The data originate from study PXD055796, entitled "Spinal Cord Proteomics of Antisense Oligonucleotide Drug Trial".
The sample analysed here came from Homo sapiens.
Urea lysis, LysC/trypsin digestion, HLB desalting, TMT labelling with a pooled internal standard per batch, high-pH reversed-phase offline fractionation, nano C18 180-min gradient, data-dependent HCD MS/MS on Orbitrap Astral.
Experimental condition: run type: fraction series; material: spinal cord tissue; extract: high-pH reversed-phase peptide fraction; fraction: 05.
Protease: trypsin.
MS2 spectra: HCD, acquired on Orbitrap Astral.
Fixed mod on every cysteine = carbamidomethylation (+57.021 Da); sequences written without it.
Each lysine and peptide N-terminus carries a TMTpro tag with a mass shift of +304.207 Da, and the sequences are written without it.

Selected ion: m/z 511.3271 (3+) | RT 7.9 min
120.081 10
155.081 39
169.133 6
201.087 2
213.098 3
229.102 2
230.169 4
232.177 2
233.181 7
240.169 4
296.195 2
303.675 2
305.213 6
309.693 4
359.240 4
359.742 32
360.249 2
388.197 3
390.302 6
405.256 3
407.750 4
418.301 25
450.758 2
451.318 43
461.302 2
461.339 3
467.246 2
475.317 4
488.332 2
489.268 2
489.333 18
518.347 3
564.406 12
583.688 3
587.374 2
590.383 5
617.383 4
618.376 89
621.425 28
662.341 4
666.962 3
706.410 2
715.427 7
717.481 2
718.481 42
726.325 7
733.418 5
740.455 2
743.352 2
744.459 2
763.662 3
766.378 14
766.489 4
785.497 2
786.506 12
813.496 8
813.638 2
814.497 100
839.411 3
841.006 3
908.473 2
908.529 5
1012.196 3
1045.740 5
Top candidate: LAEPVPGIK
Conf.: very strong, 99%
Modifications: only the fixed ones
Intensity explained: 74%
Bonds covered: 8 of 8
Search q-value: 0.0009
Neutral mass: 1530.959 Da
Residues whose order the peaks leave open: none
Peak identities:
mz,ion
155.081,internal PG
201.087,internal AE
305.213,whole tag
359.742,y4++
390.302,a1
418.301,b1
451.318,y1
461.339,a2
489.333,b2
564.406,y2
590.383,a3
618.376,b3
621.425,y3
715.427,b4
718.481,y4
766.489,parent++
786.506,a5
814.497,b5